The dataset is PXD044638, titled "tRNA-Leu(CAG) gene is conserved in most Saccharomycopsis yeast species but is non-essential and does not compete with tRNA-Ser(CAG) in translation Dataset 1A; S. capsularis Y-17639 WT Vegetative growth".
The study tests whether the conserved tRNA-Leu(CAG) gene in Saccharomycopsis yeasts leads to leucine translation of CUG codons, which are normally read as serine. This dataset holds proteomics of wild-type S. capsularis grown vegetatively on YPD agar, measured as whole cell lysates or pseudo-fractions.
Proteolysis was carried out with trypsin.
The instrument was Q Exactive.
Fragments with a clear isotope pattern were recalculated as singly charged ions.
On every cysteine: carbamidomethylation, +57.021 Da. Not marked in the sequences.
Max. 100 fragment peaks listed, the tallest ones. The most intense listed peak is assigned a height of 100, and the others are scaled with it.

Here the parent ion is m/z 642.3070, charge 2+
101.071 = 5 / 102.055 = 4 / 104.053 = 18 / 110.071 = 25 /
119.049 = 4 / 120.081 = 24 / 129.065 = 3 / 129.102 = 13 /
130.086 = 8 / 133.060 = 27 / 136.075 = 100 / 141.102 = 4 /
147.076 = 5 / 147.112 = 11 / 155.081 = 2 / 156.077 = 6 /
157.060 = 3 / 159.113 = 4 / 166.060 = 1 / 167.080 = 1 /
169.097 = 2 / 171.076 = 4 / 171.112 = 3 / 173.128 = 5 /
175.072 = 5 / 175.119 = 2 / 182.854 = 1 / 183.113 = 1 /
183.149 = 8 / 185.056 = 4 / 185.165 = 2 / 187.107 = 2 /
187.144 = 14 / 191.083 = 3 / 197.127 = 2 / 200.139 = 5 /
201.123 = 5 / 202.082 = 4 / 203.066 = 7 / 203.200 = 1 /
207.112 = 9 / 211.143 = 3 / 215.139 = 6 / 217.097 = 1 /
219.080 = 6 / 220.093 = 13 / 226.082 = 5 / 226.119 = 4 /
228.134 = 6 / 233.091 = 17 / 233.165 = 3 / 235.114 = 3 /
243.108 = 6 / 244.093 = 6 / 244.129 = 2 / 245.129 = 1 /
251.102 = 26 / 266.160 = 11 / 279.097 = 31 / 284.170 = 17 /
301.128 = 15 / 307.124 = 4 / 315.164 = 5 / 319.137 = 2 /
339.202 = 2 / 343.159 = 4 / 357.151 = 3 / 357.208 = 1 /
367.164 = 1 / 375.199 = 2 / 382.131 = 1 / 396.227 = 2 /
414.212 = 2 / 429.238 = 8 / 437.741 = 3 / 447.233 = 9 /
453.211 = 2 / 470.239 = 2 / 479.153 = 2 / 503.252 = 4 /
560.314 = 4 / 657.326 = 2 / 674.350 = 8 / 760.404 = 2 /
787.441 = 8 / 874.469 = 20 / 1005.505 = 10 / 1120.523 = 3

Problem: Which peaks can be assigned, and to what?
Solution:
- y1, 147.112
- y2, 284.170
- y3, 447.233
- y4, 560.314
- y5, 674.350
- y6, 787.441
- y7, 874.469
- y7++, 437.741
- y8, 1005.505
- y8++, 503.252
- y9, 1120.523
- b2, 279.097
- y1-H2O, 129.102
- y1-NH3, 130.086
- y2-H2O, 266.160
- y5-NH3, 657.326
- b4-H2O, 479.153
- a2, 251.102
- int. SL-CO, 173.128
- int. SL-H2O, 183.113
- int. MS-CO, 191.083
- int. LN-CO, 200.139
- int. SL, 201.123
- int. MS, 219.080
- int. LN, 228.134
- int. YH, 301.128
- int. SLN, 315.164
- int. IYH, 414.212
- imm(M), 104.053
- imm(H), 110.071
- imm(Y), 136.075

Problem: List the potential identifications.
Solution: YDMSLNIYHK
Confidence in the match: confident, 99%

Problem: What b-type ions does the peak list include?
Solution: b2.